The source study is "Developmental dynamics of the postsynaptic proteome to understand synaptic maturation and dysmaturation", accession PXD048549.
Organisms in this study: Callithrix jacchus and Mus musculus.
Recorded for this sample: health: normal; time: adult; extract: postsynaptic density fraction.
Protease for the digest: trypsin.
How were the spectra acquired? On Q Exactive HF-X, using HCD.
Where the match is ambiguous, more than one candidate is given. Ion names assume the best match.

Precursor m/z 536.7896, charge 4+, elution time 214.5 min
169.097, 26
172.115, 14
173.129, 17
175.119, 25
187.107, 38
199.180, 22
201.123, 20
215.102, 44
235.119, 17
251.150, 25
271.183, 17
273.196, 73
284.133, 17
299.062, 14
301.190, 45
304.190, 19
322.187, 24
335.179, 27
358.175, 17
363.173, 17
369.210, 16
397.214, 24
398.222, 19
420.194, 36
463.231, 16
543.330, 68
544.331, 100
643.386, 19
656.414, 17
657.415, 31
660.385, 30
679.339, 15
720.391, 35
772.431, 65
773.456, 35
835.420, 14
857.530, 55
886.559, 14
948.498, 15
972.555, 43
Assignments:
| m/z | ion |
|---|---|
| 720.39 | y6+ |
| 835.42 | y7+ |
| 948.50 | y8+ |
Possible peptides:
* VAIHLEDLAPHLDPLAYEK, 60%
* anything else, 40%
Measured neutral mass: 2143.129 Da